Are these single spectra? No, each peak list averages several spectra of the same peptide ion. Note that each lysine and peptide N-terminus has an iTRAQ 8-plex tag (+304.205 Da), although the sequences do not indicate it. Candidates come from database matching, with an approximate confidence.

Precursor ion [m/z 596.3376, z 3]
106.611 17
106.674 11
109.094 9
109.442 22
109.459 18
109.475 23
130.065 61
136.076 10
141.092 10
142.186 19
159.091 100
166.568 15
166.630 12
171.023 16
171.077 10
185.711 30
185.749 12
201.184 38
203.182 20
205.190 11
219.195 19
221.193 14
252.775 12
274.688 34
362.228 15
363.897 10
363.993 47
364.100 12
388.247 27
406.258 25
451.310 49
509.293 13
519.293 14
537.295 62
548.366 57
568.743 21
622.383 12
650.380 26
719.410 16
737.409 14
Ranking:
* TMISTSWGAPK	confident, 99%
Formula: C66[13C]14H131N19[15N]2O22S; Cleavages seen: 6 of 10
Fragment matches:
- imm W, 159.091
- y2^2+, 274.688
- b1, 406.258
- y1, 451.310
- b2-H2O, 519.293
- b2, 537.295
- y2, 548.366
- a3, 622.383
- b3, 650.380
- b4, 737.409

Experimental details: The sample was taken from Arabidopsis thaliana. Tandem mass spectra were obtained by HCD.